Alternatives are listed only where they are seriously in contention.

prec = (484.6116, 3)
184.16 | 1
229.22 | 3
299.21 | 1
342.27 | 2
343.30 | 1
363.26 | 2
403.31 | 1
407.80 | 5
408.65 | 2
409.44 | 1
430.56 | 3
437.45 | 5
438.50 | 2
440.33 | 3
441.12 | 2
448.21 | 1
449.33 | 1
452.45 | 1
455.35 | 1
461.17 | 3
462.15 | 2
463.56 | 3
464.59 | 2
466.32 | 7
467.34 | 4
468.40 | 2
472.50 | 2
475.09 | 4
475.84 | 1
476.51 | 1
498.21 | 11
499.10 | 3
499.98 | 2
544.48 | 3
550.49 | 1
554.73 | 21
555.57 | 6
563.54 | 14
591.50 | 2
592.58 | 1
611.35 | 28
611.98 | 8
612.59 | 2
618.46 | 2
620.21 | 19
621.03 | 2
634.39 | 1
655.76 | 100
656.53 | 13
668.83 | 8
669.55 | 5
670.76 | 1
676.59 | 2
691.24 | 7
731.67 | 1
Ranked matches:
* AAALQALHDLITSK (prob. 99%)
PTMs: none
Calculated mass: 1450.8144 Da
Cleavages seen: 3 of 13
Precursor neutral mass: 1450.813 Da
Residues whose order the peaks leave open: Q5-K14
Interpreted peaks:
| m/z | ion |
|---|---|
| 498.21 | a6 |
| 554.73 | y10-H2O 2+ or y10-NH3 2+ |
| 563.54 | y10 2+ |
| 620.21 | y11 2+ |
| 655.76 | y12 2+ |

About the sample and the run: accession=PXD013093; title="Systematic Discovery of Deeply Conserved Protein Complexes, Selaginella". The sample was taken from Selaginella moellendorffii. Recorded for this sample: run type: fraction series; material: green tissue; extract: native protein extract, size exclusion chromatography; fraction: SEC fraction 06. Enzymatic digestion was performed using trypsin. For these measurements the instrument was Orbitrap Fusion Lumos. Fragment m/z values are accurate only to about 0.5.